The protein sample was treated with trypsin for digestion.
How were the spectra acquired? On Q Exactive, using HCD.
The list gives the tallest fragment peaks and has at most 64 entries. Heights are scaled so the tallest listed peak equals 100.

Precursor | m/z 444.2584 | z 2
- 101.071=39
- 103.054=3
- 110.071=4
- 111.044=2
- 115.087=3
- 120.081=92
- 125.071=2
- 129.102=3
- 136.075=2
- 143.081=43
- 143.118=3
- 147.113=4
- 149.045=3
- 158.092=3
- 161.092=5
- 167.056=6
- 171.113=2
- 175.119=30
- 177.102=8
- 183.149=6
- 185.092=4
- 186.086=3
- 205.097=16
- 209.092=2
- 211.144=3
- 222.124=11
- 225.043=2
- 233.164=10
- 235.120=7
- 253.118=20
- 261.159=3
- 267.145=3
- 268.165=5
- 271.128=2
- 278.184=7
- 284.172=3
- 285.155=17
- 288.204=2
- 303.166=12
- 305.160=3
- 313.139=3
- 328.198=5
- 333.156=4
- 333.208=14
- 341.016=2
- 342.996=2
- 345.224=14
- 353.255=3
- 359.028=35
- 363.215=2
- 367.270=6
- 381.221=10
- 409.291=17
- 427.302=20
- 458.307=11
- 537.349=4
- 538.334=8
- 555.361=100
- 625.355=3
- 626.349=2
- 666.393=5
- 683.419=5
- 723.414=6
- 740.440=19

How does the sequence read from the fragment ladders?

At charge 2+, a precursor m/z of 444.2584 gives a neutral mass of 886.502 Da.

For the y series, read from the C-terminus and start from water plus a proton (19.018):
y1 175.119: +156.101 = R
y2 288.204: +113.085 = L/I
y3 345.224: +57.020 = G
y4 458.307: +113.083 = L/I
y5 555.361: +97.054 = P
y6 683.419: +128.058 = Q
y7 740.440: +57.021 = G
From the last y ion up to MH+: 147.07 = F

Here is the b series, read from the N-terminus and starting from a proton (1.007):
b2 205.097: +204.090 = a mass that would fit F + G
b3 333.156: +128.059 = Q

The matched peptide reads FGQPLGIR and has a calculated mass of 886.502 Da. The mass differences alone cannot distinguish L from I.

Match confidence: 99%
Fragment matches:
101.071 immonium Q
120.081 immonium F
143.118 LG-28 internal
158.092 y1-17
171.113 LG internal
175.119 y1
177.102 a2
183.149 PL-28 internal
186.086 GQ internal
205.097 b2
211.144 PL internal
268.165 PLG internal
278.184 y5^2
288.204 y2
305.160 a3
328.198 y3-17
333.156 b3
345.224 y3
458.307 y4
538.334 y5-17
555.361 y5
666.393 y6-17
683.419 y6
723.414 y7-17
740.440 y7